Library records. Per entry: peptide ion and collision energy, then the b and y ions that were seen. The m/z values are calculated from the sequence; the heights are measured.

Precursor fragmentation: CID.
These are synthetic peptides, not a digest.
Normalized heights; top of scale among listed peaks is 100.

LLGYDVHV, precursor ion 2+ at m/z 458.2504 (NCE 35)
227.175:28(b2) 255.145:1(y2) 284.197:5(b3) 354.214:5(y3) 399.711:2(b7²⁺)
401.708:2(y7²⁺) 447.260:2(b4) 469.241:3(y4) 562.287:4(b5) 632.304:4(y5)
689.325:100(y6) 802.409:4(y7)

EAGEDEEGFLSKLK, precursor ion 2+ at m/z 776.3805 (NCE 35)
258.108:1(b3) 260.197:12(y2) 387.151:4(b4) 388.292:12(y3) 396.753:1(y7²⁺)
461.274:2(y8²⁺) 475.324:41(y4) 502.178:7(b5) 525.795:17(y9²⁺) 583.309:29(y10²⁺)
588.408:37(y5) 631.221:6(b6) 646.786:7(b12²⁺) 647.830:12(y11²⁺) 676.341:100(y12²⁺)
703.328:2(b13²⁺) 711.859:71(y13²⁺) 735.476:19(y6) 760.263:9(b7) 792.498:88(y7)
817.285:3(b8) 921.540:51(y8) 964.353:9(b9) 1050.583:59(y9) 1077.437:8(b10)
1164.469:6(b11) 1165.610:56(y10) 1292.564:7(b12) 1294.652:4(y11) 1351.674:12(y12)
1405.648:18(b13)

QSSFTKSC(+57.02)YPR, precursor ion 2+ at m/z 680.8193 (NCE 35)
216.098:6(b2) 272.172:38(y2) 303.130:6(b3) 405.700:6(y6²⁺) 435.235:31(y3)
450.198:6(b4) 456.224:19(y7²⁺) 529.758:16(y8²⁺) 545.237:3(b9²⁺) 551.246:66(b5)
573.274:100(y9²⁺) 593.763:12(b10²⁺) 595.266:50(y4) 616.790:62(y10²⁺) 810.393:69(y6)
911.440:59(y7) 926.404:12(b8) 1058.509:22(y8) 1089.467:16(b9) 1145.541:28(y9)
1186.520:9(b10) 1232.573:6(y10)

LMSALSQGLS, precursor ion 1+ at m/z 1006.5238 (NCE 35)
403.201:1(b4) 404.214:2(y4) 491.246:8(y5) 516.285:4(b5) 603.317:4(b6)
604.330:5(y6) 675.367:4(y7) 731.376:20(b7) 762.399:7(y8) 788.397:22(b8)
893.440:1(y9) 901.481:100(b9)

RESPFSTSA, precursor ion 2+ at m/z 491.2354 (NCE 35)
177.087:22(y2) 278.135:11(y3) 365.167:11(y4) 373.183:11(b3) 403.196:6(b7²⁺)
446.712:100(b8²⁺) 609.288:11(y6) 617.304:31(b5) 704.336:31(b6) 805.384:61(b7)
892.416:6(b8)

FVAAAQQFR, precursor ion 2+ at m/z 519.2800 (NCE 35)
175.119:2(y1) 247.144:28(b2) 318.181:15(b3) 322.187:11(y2) 325.174:2(y5²⁺)
389.218:12(b4) 396.212:17(y7²⁺) 445.746:4(y8²⁺) 450.246:11(y3) 460.255:12(b5)
578.305:25(y4) 588.314:5(b6) 649.342:34(y5) 716.373:7(b7) 720.379:26(y6)
791.416:100(y7) 863.441:5(b8) 890.484:1(y8)

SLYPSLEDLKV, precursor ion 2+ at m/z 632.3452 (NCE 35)
201.123:7(b2) 246.181:11(y2) 359.265:4(y3) 364.187:24(b3) 450.755:9(y8²⁺)
474.292:3(y4) 532.287:92(y9²⁺) 573.806:5(b10²⁺) 603.335:3(y5) 661.356:3(b6)
716.419:1(y6) 790.398:2(b7) 803.451:4(y7) 900.504:100(y8) 905.425:3(b8)
1018.509:21(b9) 1063.567:20(y9) 1146.604:1(b10)

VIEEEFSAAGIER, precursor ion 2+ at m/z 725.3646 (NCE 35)
213.160:3(b2) 304.162:23(y2) 342.202:7(b3) 417.246:13(y3) 425.725:1(y8²⁺)
471.245:11(b4) 474.267:100(y4) 490.246:2(y9²⁺) 545.304:70(y5) 554.767:1(y10²⁺)
600.288:30(b5) 616.341:48(y6) 619.288:28(y11²⁺) 675.830:5(y12²⁺) 703.373:77(y7)
747.356:26(b6) 834.388:15(b7) 850.442:64(y8) 905.425:24(b8) 976.462:46(b9)
979.484:29(y9) 1033.484:11(b10) 1108.527:25(y10) 1146.568:18(b11) 1237.570:34(y11)
1275.610:5(b12)

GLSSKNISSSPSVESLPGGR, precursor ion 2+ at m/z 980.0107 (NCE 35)
289.162:1(y3) 345.177:1(b4) 386.215:41(y4) 473.272:6(b5) 499.299:5(y5)
586.331:24(y6) 587.315:13(b6) 700.399:22(b7) 715.373:24(y7) 787.431:10(b8)
807.926:9(y16²⁺) 814.442:5(y8) 851.442:10(y17²⁺) 874.463:9(b9) 894.958:19(y18²⁺)
901.474:3(y9) 951.500:1(y19²⁺) 961.495:31(b10) 998.527:78(y10) 1085.559:40(y11)
1145.580:2(b12) 1172.591:41(y12) 1244.648:7(b13) 1259.623:100(y13) 1372.707:30(y14)
1373.691:33(b14) 1460.723:4(b15) 1486.750:49(y15) 1573.807:36(b16) 1614.845:2(y16)
1784.902:2(b19)

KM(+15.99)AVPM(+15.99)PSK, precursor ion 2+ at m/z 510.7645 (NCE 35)
276.138:5(b2) 331.198:37(y3) 437.712:11(b8²⁺) 446.243:68(b4) 575.286:74(y5)
674.354:16(y6) 690.331:32(b6) 745.391:53(y7) 874.416:16(b8) 892.427:100(y8)